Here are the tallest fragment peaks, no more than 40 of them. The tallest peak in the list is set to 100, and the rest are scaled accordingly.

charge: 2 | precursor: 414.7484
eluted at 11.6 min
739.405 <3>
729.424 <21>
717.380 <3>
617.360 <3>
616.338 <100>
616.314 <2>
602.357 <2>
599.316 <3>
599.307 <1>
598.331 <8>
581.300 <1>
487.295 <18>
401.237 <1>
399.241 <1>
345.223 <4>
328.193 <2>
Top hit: VIEAAGLR 0.99
Molecular formula: C36H65N11O11
Calculated monoisotopic mass: 827.4865 Da
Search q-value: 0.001
From protein: Nucleoside diphosphate kinase (ndk, Q9A7M2)
Position in protein: 25-32
Organism: Caulobacter vibrioides
Observed mass: 827.482 Da
Termini: one end was not made by the enzyme
Order not fixed by the main ion series: G6-R8
Fragment annotation: 616.338 is y6; 729.424 is y7; 487.295 is y5; 598.331 is y6-18; 345.223 is y3; 599.316 is y6-17; 328.193 is y3-17; 399.241 is y4-17

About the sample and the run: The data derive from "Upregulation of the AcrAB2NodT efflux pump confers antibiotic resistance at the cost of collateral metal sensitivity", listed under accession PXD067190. Taxonomy: Caulobacter vibrioides. Conditions of this sample: material: whole cells (total protein fraction). The proteins were cleaved with trypsin. Tandem mass spectra were obtained on timsTOF Pro.